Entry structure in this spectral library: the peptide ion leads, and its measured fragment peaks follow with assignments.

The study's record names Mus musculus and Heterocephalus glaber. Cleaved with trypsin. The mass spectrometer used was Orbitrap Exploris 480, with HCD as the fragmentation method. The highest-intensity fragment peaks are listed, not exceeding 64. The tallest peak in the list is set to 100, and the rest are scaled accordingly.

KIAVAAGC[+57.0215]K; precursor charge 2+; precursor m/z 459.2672
BEGIN PEAKS
1. (120.0813, 10)
2. (127.6502, 9)
3. (129.1025, 100) (y1-H2O+)
4. (136.0759, 21)
5. (175.1200, 12)
6. (197.1645, 11)
7. (209.2053, 8)
8. (227.9441, 80)
9. (244.1662, 11)
10. (272.1315, 8)
11. (364.1649, 18) (y3+)
12. (435.2002, 20) (y4+)
13. (506.2402, 30) (y5+)
14. (526.2914, 16)
15. (595.9327, 9)
16. (596.0781, 9)
17. (605.3053, 15) (y6+)
18. (641.3237, 13)
19. (676.3443, 82) (y7+)
20. (789.4365, 39) (y8+)
END PEAKS
Match probability: 0.99

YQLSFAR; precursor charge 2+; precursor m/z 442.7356
BEGIN PEAKS
1. (114.5341, 7)
2. (129.1024, 10)
3. (136.0759, 91) (Y immonium)
4. (147.0443, 10)
5. (150.8665, 6)
6. (175.1183, 10) (y1+)
7. (181.0983, 36)
8. (226.1556, 8)
9. (227.9436, 68)
10. (254.1488, 9)
11. (256.8062, 8)
12. (275.1027, 9) (b2-NH3+)
13. (292.1306, 23) (b2+)
14. (300.6728, 13)
15. (347.1977, 8)
16. (352.1992, 10) (y6-H2O++)
17. (393.2252, 9) (y3+)
18. (480.2604, 54) (y4+)
19. (576.3195, 9) (y5-NH3+)
20. (593.3416, 100) (y5+)
21. (600.3355, 45)
22. (704.3751, 40) (y6-NH3+)
23. (721.3999, 32) (y6+)
24. (725.1221, 8)
25. (770.4441, 17)
26. (807.0242, 8)
END PEAKS
Match probability: 0.99

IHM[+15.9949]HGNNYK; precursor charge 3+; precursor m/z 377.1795
BEGIN PEAKS
1. (110.0714, 74) (H immonium)
2. (129.1028, 43) (y1-H2O+)
3. (130.0866, 20) (y1-NH3+)
4. (136.0758, 56) (Y immonium)
5. (147.1134, 19) (y1+)
6. (166.0626, 15)
7. (193.1090, 20)
8. (197.5869, 18)
9. (221.1041, 35)
10. (227.9368, 100)
11. (251.1186, 11)
12. (251.1489, 13) (b2+)
13. (285.1010, 30)
14. (299.6259, 11)
15. (318.1523, 53)
16. (322.1396, 20)
17. (339.6667, 14)
18. (340.1489, 25)
19. (366.6785, 14) (y6++)
20. (408.1897, 19)
21. (410.6808, 12) (b7++)
22. (429.4174, 11)
23. (440.1927, 18) (y7++)
24. (459.2078, 13)
25. (476.7222, 58) (y8-CH4SO++)
26. (496.7141, 13)
27. (502.2739, 12)
28. (508.7229, 36) (y8++)
29. (509.2311, 12)
30. (537.5614, 12)
31. (595.2842, 42) (y5+)
32. (643.2704, 20)
33. (707.2676, 14)
34. (732.3437, 54) (y6+)
35. (815.3901, 18)
END PEAKS
Match probability: 0.99

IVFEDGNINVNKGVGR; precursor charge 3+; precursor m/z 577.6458
BEGIN PEAKS
1. (110.0719, 8)
2. (120.0809, 65) (F immonium)
3. (129.1028, 10)
4. (136.0761, 11)
5. (172.0729, 6) (int(GN))
6. (175.1195, 11) (y1+)
7. (185.0619, 4)
8. (185.1651, 100) (a2+)
9. (213.1602, 38) (b2+)
10. (219.1500, 8)
11. (227.9265, 20)
12. (227.9595, 25)
13. (228.1351, 6) (int(NI))
14. (232.1407, 14) (y2+)
15. (249.1242, 29) (int(FE-CO))
16. (249.1527, 5)
17. (272.1716, 6)
18. (277.1202, 21) (int(FE))
19. (287.0998, 13) (int(DGN))
20. (331.2104, 5) (y3+)
21. (370.8769, 4)
22. (388.2311, 33) (y4+)
23. (392.1460, 8) (int(FED))
24. (398.1309, 5)
25. (416.1414, 8) (int(EDGN))
26. (422.2441, 7) (y8++)
27. (474.2023, 5)
28. (478.7885, 8) (y9++)
29. (516.3257, 12) (y5+)
30. (518.1925, 4)
31. (529.2321, 5)
32. (535.8109, 10) (y10++)
33. (555.8040, 5) (y11-NH3++)
34. (563.2098, 8)
35. (564.3195, 25) (y11++)
36. (567.9321, 4)
37. (613.3307, 5)
38. (613.8195, 5)
39. (621.8331, 42) (y12++)
40. (630.3722, 41) (y6+)
41. (648.3077, 5)
42. (665.3470, 4)
43. (676.3016, 6)
44. (677.3445, 11) (y13-H2O++)
45. (686.3557, 26) (y13++)
46. (689.3561, 4)
47. (728.8647, 4)
48. (729.4447, 21) (y7+)
49. (741.8843, 5) (b14-NH3++)
50. (751.3776, 13) (y14-NH3++)
51. (759.8879, 54) (y14++)
52. (772.4166, 5)
53. (793.4028, 7)
54. (809.4263, 6) (y15++)
55. (826.4575, 15) (y8-NH3+)
56. (840.4707, 5)
57. (843.4812, 74) (y8+)
58. (939.5287, 5)
59. (956.5666, 27) (y9+)
60. (1070.6097, 8) (y10+)
61. (1110.6007, 4) (y11-NH3+)
62. (1127.6296, 14) (y11+)
63. (1225.6425, 8) (y12-NH3+)
64. (1242.6548, 18) (y12+)
END PEAKS
Match probability: 0.99

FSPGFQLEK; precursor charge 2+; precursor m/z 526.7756
BEGIN PEAKS
1. (120.0809, 59) (F immonium)
2. (129.1025, 15) (y1-H2O+)
3. (130.0867, 7) (y1-NH3+)
4. (147.1132, 16) (y1+)
5. (155.0813, 9) (int(PG))
6. (162.0922, 12)
7. (169.1340, 5)
8. (171.1498, 3)
9. (185.0921, 4) (int(SP))
10. (185.1659, 3)
11. (197.1288, 12)
12. (199.1454, 6)
13. (199.1809, 4)
14. (207.1128, 38) (a2+)
15. (226.1546, 6)
16. (227.9437, 36)
17. (235.1083, 10) (b2+)
18. (240.1340, 4)
19. (244.1655, 48)
20. (258.1441, 4) (y2-H2O+)
21. (284.1610, 6)
22. (302.1498, 7) (int(PGF))
23. (312.2294, 5)
24. (313.1866, 6)
25. (319.1779, 4)
26. (331.1978, 28)
27. (333.1565, 4) (int(GFQ))
28. (353.1804, 3)
29. (383.6740, 3)
30. (389.2385, 7) (y3+)
31. (394.6866, 2)
32. (399.2224, 3)
33. (402.2106, 3)
34. (409.6548, 4)
35. (409.7237, 100) (y7++)
36. (413.1739, 4)
37. (428.2518, 33)
38. (430.2083, 20) (int(PGFQ))
39. (499.2947, 3) (y4-H2O+)
40. (500.2789, 4)
41. (509.3097, 30)
42. (515.2962, 6)
43. (517.3003, 4) (y4+)
44. (543.2896, 13) (int(PGFQL))
45. (629.3418, 3)
46. (642.2684, 6)
47. (664.3601, 13) (y5+)
48. (672.3337, 11) (int(PGFQLE))
49. (673.3484, 3)
50. (690.3475, 4)
51. (721.3889, 62) (y6+)
52. (818.4402, 64) (y7+)
53. (826.4074, 4)
54. (905.4733, 8) (y8+)
END PEAKS
Match probability: 0.99